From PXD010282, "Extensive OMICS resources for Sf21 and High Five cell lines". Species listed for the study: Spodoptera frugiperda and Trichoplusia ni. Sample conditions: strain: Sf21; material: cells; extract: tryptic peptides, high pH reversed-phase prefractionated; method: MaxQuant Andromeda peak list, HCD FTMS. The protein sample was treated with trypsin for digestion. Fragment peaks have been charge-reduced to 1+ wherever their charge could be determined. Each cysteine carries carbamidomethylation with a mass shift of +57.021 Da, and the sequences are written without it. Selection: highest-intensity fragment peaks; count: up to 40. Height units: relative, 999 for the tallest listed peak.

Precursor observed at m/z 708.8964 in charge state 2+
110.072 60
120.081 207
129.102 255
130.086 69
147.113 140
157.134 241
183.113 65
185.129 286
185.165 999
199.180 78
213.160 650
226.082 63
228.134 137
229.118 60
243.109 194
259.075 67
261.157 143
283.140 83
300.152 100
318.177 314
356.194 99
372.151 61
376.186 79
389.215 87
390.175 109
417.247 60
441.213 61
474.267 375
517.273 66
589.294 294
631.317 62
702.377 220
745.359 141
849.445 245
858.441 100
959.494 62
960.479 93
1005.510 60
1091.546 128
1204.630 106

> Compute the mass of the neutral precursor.
1415.778 Da; that is (m/z − 1.00728) times 2.

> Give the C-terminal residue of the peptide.
K = lysine.

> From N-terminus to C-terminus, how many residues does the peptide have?
A total of 13 residues.

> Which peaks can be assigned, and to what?
a2 185.165
b2 213.160
y5 474.267
y3 318.177
y6 589.294
y1-H2O 129.102
y8 849.445
y7 702.377
immonium F 120.081
internal NQ 243.109
y2 261.157
y1 147.113
internal LN 228.134
y10 1091.546
internal NQF 390.175
y11 1204.630
internal LNQ 356.194
y9-NH3 960.479
internal QFI 389.215
internal FID 376.186
y1-NH3 130.086
y9-H2O 959.494
y4 417.247
internal ID 229.118

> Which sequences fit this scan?
VILNQFIDGVGNK - confident

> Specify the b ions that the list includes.
b2.

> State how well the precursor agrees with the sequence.
Computed m/z 708.8959, giving +0.7 ppm error.

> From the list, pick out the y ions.
y1, y2, y3, y4, y5, y6, y7, y8, y10 and y11.